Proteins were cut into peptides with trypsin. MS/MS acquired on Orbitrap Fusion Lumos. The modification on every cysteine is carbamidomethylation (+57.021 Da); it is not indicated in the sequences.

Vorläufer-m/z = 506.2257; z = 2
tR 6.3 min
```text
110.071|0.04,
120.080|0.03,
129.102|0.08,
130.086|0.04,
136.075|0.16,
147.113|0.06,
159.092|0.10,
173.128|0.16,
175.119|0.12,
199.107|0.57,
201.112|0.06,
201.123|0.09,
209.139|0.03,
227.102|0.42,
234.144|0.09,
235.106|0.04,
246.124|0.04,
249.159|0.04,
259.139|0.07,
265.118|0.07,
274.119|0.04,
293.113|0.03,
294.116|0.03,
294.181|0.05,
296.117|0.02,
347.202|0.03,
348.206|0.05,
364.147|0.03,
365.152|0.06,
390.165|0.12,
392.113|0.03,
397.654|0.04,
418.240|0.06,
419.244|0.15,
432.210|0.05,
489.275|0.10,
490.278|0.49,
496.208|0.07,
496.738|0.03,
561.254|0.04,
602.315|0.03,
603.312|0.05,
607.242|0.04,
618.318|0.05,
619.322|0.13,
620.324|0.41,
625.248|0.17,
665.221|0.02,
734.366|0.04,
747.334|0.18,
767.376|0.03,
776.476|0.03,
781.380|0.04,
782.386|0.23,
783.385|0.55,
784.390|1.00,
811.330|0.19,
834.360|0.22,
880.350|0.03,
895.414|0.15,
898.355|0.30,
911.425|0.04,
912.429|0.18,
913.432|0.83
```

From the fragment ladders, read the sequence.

Given a precursor m/z of 506.2257 and a charge of 2+, the neutral mass equals 1010.437 Da.

The y ladder begins at 19.018 (water plus a proton) and is read from the C-terminus:
y1 147.113: +128.095 = K
y2 234.144: +87.031 = S
y4 496.208: +262.064 = a gap that could be D + M(+15.99), or M + M
y5 625.248: +129.040 = E
y6 811.330: +186.082 = W
y7 898.355: +87.025 = S
Step from the final y ion to the whole peptide (MH+): 113.09 = L/I

So far the sequence reads LSWE[262.064]SK, with masses in place of the unread parts. L = Leu or Ile.

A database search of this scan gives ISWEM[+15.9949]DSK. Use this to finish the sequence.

262.064: M[+15.9949]D, 262.062 by calculation
Calculated mass 1010.438 Da; observed 1010.437 Da.

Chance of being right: 0.99
Peak annotations:
mz,ion
898.355,y7
834.360,y7-CH4SO
811.330,y6
747.334,y6-CH4SO
625.248,y5
173.128,a2
159.092,Imm-W
234.144,y2
201.123,b2
129.102,y1-H2O
496.208,y4
147.113,y1
432.210,y4-CH4SO
397.654,y6-NH3++
561.254,y5-CH4SO
130.086,y1-NH3
607.242,y5-H2O
880.350,y7-H2O